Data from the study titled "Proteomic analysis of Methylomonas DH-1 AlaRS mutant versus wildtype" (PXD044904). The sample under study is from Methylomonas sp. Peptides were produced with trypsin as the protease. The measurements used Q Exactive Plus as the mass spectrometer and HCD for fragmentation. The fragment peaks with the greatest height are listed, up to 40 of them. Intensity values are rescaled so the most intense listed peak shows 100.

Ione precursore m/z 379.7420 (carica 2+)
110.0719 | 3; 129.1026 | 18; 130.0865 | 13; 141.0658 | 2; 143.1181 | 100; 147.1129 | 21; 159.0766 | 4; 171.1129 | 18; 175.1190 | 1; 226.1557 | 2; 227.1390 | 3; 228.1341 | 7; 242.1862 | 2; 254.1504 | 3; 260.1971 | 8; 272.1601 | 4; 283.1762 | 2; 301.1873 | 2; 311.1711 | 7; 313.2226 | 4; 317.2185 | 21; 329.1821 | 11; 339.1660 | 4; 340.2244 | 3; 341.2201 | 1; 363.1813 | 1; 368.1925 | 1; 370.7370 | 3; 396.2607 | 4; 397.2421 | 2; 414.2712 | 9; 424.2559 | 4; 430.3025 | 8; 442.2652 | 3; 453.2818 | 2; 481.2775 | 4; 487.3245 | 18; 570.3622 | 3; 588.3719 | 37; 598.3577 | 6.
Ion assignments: 129.10 is y1-18 | 130.09 is y1-17 | 141.07 is internal TG-18 | 143.12 is a2 | 147.11 is y1 | 159.08 is internal TG | 171.11 is b2 | 228.13 is internal GLG | 242.19 is y2-18 | 254.15 is b3-18 | 260.20 is y2 | 272.16 is b3 | 301.19 is a4 | 311.17 is b4-18 | 317.22 is y3 | 329.18 is b4 | 341.22 is internal GLGL | 370.74 is p-18^2+ | 414.27 is a5 | 424.26 is b5-18 | 430.30 is y4 | 442.27 is b5 | 481.28 is b6-18 | 487.32 is y5 | 570.36 is y6-18 | 588.37 is y6
Candidate peptides: {"GLTGLGLK": "99%"}
Mods: none
Elemental formula: C34H63N9O10
Precursor error: -0.5 ppm
Explained intensity: 89%
Bonds covered: 6 of 7
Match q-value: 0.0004
Neutral mass: 757.469 Da
Order not shown by the fragments: G1-L2